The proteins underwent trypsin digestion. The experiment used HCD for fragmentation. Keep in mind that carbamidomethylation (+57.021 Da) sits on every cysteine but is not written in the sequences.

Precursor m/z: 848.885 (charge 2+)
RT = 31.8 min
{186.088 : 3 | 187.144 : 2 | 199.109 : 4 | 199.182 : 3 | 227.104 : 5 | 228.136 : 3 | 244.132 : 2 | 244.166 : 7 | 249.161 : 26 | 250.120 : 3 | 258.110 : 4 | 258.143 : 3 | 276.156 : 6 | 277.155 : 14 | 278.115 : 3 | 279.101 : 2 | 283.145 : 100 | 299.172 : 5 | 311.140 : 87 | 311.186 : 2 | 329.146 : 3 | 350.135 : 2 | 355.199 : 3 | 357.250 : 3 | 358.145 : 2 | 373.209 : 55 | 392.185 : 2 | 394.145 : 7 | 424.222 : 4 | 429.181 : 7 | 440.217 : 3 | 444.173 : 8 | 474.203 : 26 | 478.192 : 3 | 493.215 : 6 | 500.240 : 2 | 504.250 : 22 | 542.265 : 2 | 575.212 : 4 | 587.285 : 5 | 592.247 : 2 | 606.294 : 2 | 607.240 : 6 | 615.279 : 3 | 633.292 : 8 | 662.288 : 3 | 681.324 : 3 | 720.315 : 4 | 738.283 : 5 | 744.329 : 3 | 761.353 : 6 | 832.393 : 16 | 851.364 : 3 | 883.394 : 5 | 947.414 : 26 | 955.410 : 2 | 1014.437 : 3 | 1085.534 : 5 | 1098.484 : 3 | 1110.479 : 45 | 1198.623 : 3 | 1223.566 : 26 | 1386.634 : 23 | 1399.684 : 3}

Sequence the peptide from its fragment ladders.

Precursor neutral mass is 1695.755 Da (m/z 848.885, charge state 2+).

y fragments, read from the C-terminus, starting with one water and one proton (19.018):
y2 276.156: +257.138 = maybe E + K, or R + T; order not shown
y3 373.209: +97.053 = P
y4 504.250: +131.041 = M
y5 633.292: +129.042 = E
y6 761.353: +128.061 = Q
y7 832.393: +71.040 = A
y8 947.414: +115.021 = D
y9 1110.479: +163.065 = Y
y10 1223.566: +113.087 = L/I
y11 1386.634: +163.068 = Y
Interval from the last y ion to the full peptide (MH+): 310.13 = maybe F + Y; order not shown

b series, read from the N-terminus, beginning at a proton (1.007):
b2 311.140: +310.133 = maybe F + Y; order not shown
b3 474.203: +163.063 = Y
b4 587.285: +113.082 = L/I

Sequence with mass gaps: <310.133>YLYDAQEMP<257.138>. L stands for leucine or isoleucine, which have the same mass.

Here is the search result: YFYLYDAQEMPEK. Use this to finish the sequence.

- YF: calculated 310.132, observed 310.133
- EK: calculated 257.138, observed 257.138
Peptide mass: 1695.749 Da (calculated).

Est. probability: 99%
Peaks accounted for: [(199.109, "internal-PE-CO"), (227.104, "internal-PE"), (249.161, "internal-YL-CO"), (258.110, "internal-QE"), (258.143, "y2-H2O"), (276.156, "y2"), (277.155, "internal-YL"), (279.101, "internal-YD"), (283.145, "a2"), (311.140, "b2"), (329.146, "internal-AQE"), (350.135, "internal-YDA"), (355.199, "y3-H2O"), (358.145, "internal-EMP"), (373.209, "y3"), (392.185, "internal-LYD"), (424.222, "internal-FYL"), (440.217, "internal-YLY"), (444.173, "internal-DAQE"), (474.203, "b3"), (478.192, "internal-YDAQ"), (504.250, "y4"), (587.285, "b4"), (615.279, "y5-H2O"), (633.292, "y5"), (744.329, "y6-NH3"), (761.353, "y6"), (832.393, "y7"), (947.414, "y8"), (1110.479, "y9"), (1223.566, "y10"), (1386.634, "y11")]